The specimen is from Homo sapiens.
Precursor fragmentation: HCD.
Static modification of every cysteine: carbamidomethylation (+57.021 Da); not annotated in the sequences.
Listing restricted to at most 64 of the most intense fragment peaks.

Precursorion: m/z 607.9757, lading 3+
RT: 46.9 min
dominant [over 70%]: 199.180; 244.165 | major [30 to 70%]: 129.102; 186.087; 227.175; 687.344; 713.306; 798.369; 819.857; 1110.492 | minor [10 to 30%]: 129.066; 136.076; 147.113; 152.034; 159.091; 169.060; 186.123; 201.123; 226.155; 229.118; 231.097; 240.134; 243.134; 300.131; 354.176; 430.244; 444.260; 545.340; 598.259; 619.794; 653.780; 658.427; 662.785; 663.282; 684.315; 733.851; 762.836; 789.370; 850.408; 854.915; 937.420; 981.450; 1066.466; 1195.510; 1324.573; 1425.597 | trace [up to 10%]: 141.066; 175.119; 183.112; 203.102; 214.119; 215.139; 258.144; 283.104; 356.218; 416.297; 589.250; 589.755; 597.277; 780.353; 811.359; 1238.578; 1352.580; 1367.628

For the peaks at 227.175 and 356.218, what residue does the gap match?
The separation is 129.043, consistent with glutamate (E) at residue mass 129.043.

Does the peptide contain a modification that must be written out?
No, none.

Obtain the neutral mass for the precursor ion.
1820.905 Da; that is (m/z − 1.00728) times 3.

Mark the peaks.
147.113	y1 +K
244.165	y2 +P
430.244	y3 +W
687.344	y6 +GAE
850.408	y7 +Y
981.450	y8 +M
1110.492	y9 +E
1238.578	y10 +K
619.794	y10++
1367.628	y11 +E
684.315	y11++
733.851	y12++ +V
798.369	y13++ +E
854.915	y14++ +L
227.175	b2 +IL
356.218	b3 +E
129.102	y1-H2O
226.155	y2-H2O
789.370	y13-H2O++
199.180	a2
129.066	GA internal
201.123	EV-CO internal
215.139	LE-CO internal
229.118	EV internal
240.134	EK-H2O internal
243.134	LE internal
258.144	EK internal
136.076	immonium Y
159.091	immonium W

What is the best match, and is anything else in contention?
#1 ILEVEKEMYGAEWPK	confident, 99%

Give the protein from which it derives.
Glycolipid transfer protein (GLTP, Q9NZD2), residues 73 to 87.

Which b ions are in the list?
b2 and b3.

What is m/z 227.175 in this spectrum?
The peak at m/z 227.175 comes from b2, that is, the first 2 residues (IL), charge 1+.